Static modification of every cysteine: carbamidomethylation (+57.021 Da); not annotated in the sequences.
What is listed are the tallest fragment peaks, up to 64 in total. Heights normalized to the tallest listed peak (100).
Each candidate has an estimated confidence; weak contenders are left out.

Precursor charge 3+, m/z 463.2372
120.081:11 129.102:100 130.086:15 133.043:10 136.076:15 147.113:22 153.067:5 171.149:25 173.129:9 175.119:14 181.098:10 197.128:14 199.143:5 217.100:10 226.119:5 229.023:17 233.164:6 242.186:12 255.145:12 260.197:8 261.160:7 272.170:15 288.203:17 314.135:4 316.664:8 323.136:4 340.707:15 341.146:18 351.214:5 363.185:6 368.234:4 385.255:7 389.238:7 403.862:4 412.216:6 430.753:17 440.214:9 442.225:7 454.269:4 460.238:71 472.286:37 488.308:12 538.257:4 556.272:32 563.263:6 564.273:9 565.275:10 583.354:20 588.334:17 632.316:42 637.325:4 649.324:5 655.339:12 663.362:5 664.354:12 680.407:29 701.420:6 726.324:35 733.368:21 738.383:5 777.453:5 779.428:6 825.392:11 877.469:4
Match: KSPGADVTCSLPR (confidence 99%)
PTMs: only the fixed ones; Monoisotopic mass: 1386.6925 Da; Precursor error: -2.0 ppm; Intensity explained: 28%; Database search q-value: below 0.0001; Protein: Autophagy-related protein 2 homolog B (ATG2B, Q96BY7); Precursor neutral mass: 1386.690 Da; Residues the ladder does not order: K1-P3, G4-D6
Peak labels: immonium C(cam) 133.043, y1 175.119, int(PGA) 226.119, y2-NH3 255.145, y2 272.170, y5++ 316.664, int(PGAD) 341.146, y3 385.255, int(PGADV) 440.214, y4 472.286, y10++ 538.257, b6 556.272, y5 632.316, b7-H2O 637.325, b7 655.339, y6 733.368, b8-H2O 738.383

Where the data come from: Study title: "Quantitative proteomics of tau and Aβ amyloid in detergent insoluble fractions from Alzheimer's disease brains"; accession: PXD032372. Species: Homo sapiens. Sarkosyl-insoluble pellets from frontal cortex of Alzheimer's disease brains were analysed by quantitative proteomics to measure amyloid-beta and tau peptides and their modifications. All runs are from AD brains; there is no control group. Sample conditions: material: frontal cortex; clinical group: Alzheimer's disease. Digestion protease: trypsin. Tandem mass spectra were obtained on Orbitrap Eclipse by means of HCD fragmentation.